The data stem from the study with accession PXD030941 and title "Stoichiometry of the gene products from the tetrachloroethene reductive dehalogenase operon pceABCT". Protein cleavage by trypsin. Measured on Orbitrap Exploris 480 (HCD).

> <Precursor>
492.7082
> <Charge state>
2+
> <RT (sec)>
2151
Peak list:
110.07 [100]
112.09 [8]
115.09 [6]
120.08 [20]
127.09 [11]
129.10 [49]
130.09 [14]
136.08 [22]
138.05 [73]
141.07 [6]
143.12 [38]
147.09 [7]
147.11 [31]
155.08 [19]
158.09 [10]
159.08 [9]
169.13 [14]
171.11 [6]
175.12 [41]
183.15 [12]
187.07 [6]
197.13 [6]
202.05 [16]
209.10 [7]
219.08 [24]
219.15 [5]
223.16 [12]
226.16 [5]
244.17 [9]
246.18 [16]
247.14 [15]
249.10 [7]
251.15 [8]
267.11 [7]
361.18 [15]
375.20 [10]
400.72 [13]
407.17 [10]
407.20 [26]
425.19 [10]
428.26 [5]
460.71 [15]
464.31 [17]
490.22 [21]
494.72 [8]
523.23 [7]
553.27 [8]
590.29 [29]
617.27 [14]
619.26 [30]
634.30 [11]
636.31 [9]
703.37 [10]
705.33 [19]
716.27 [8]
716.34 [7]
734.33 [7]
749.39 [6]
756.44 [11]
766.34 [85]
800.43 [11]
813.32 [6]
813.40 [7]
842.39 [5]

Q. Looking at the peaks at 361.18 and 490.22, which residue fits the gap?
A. They sit 129.04 apart, and that matches glutamate (E) (residue mass 129.04).

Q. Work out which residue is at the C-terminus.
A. Residue: arginine (R).

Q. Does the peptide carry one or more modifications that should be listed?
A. Yes (oxidation on M2).

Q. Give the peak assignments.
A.
y1	175.12
y3	361.18
y4	490.22
y5	619.26
y6	766.34
b2	219.08
y1-NH3	158.09
b2-CH4SO	155.08
precursor-CH4SO++	460.71
R-NH3 immonium	112.09
F immonium	120.08

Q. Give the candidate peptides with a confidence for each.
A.
- AM[Oxidation]FEEGER | 0.99

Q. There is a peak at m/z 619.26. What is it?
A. m/z 619.26, ion y5, the last 5 residues (EEGER), charge 1+.

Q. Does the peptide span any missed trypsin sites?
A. None present.

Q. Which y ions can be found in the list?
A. y1, y3, y4, y5 and y6.

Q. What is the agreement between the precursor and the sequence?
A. Error 0.0 ppm vs. calculated m/z 492.7082.